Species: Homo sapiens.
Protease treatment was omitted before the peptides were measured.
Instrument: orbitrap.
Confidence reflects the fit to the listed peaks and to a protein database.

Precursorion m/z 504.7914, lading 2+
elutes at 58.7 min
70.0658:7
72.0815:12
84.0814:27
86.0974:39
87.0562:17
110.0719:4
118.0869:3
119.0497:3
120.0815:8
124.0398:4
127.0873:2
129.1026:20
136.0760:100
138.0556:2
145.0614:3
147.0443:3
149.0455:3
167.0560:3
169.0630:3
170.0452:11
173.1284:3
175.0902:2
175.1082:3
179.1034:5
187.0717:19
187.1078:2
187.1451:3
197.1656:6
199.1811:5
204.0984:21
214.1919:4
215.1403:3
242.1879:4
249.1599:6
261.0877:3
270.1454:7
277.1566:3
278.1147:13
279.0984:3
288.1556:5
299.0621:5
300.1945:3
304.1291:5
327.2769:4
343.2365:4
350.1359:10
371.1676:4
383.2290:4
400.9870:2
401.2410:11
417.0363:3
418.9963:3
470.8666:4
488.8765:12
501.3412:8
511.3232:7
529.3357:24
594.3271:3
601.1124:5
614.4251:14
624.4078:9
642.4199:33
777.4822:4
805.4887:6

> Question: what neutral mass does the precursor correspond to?
Neutral mass: 1007.568 Da; formula: (m/z − 1.00728) × 2.

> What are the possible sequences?
KITSVLYNA
P(correct): 0.99

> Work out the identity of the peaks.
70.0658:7 ?
72.0815:12 Imm-V
84.0814:27 Imm-K-17
86.0974:39 Imm-L/I
87.0562:17 Imm-N
110.0719:4 ?
118.0869:3 ?
119.0497:3 ?
120.0815:8 ?
124.0398:4 ?
127.0873:2 ?
129.1026:20 ?
136.0760:100 Imm-Y
138.0556:2 ?
145.0614:3 ?
147.0443:3 ?
149.0455:3 ?
167.0560:3 ?
169.0630:3 ?
170.0452:11 ?
173.1284:3 ?
175.0902:2 ?
175.1082:3 ?
179.1034:5 ?
187.0717:19 y2-17
187.1078:2 int SV
187.1451:3 int IT-28
197.1656:6 ?
199.1811:5 ?
204.0984:21 y2
214.1919:4 a2
215.1403:3 int IT
242.1879:4 b2
249.1599:6 int LY-28
261.0877:3 ?
270.1454:7 int TSV-18
277.1566:3 int LY
278.1147:13 int YN
279.0984:3 ?
288.1556:5 int TSV
299.0621:5 ?
300.1945:3 int SVL
304.1291:5 ?
327.2769:4 ?
343.2365:4 b3
350.1359:10 y3-17
371.1676:4 ?
383.2290:4 ?
400.9870:2 ?
401.2410:11 int ITSV
417.0363:3 ?
418.9963:3 ?
470.8666:4 ?
488.8765:12 ?
501.3412:8 a5
511.3232:7 b5-18
529.3357:24 b5
594.3271:3 ?
601.1124:5 ?
614.4251:14 a6
624.4078:9 b6-18
642.4199:33 b6
777.4822:4 ?
805.4887:6 b7

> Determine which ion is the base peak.
m/z 136.0760 corresponds to Imm-Y, i.e. the immonium ion of tyrosine.